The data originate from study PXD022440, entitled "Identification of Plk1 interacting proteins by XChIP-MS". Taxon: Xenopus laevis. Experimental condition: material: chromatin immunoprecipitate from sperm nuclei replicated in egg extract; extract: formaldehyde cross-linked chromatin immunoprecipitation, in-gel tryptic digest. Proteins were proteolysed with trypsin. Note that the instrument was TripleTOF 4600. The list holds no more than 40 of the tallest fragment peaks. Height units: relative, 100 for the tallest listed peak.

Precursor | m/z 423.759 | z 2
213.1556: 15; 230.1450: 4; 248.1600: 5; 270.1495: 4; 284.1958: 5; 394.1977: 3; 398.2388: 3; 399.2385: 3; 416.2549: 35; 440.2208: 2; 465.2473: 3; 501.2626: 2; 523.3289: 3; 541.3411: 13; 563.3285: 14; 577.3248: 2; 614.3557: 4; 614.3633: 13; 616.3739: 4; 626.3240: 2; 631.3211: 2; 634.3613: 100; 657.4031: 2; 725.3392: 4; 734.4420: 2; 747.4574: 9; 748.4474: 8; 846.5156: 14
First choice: VIAFPATK
Est. probability: 0.95
Next best: -
Calculated mass: 845.5011 Da
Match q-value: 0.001
Precursor neutral mass: 845.503 Da
Ion assignments:
213.16,b2
248.16,y2
284.20,b3
398.24,y4-H2O
416.25,y4
563.33,y5
634.36,y6
846.52,precursor